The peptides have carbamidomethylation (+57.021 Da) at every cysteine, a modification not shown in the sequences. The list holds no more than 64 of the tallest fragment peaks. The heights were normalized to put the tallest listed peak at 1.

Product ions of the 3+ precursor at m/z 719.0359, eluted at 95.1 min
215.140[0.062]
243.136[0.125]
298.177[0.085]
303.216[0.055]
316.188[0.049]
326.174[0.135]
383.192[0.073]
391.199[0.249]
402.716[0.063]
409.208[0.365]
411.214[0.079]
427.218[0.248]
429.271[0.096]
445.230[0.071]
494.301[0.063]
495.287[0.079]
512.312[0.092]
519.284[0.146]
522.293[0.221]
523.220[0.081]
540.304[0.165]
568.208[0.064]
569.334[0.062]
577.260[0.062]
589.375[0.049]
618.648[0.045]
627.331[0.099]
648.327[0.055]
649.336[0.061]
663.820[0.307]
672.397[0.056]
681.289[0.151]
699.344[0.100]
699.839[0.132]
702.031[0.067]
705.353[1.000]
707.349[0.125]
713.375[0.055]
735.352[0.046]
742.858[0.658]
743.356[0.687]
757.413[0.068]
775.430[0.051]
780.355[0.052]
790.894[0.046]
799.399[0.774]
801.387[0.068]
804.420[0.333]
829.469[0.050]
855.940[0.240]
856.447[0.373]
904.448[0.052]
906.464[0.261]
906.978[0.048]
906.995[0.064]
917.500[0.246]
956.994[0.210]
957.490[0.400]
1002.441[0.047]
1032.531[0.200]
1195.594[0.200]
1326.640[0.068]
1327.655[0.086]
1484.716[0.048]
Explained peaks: 303.216 = y2 | 519.284 = y4 | 648.327 = y5 | 705.353 = y6 | 804.420 = y7 | 402.716 = y7²⁺ | 917.500 = y8 | 1032.531 = y9 | 1195.594 = y10 | 1326.640 = y11 | 663.820 = y11²⁺ | 699.344 = y12²⁺ | 1484.716 = y13 | 742.858 = y13²⁺ | 799.399 = y14²⁺ | 855.940 = y15²⁺ | 906.464 = y16²⁺ | 956.994 = y17²⁺ | 243.136 = b2 | 445.230 = b4 | 829.469 = b8 | 790.894 = y14-NH3²⁺ | 326.174 = b3-H2O | 427.218 = b4-H2O | 540.304 = b5-H2O | 215.140 = a2 | 316.188 = a3 | 429.271 = internal-LTTL | 523.220 = internal-MYDL | 743.356 = y13²⁺+i | 856.447 = y15²⁺+i | 957.490 = y17²⁺+i
Top hit: ELTTLISAMYDLVGETDRK
Conf.: 99%
Modifications: none; Formula: C93H155N23O33S; Theoretical neutral mass: 2154.0878 Da; Matched intensity: 72%; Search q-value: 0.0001

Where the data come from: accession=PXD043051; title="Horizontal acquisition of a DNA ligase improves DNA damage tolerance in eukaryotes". This one is from Adineta vaga. Sample conditions: material: whole animal soluble protein extract. Protein cleavage by trypsin. Run on timsTOF Pro.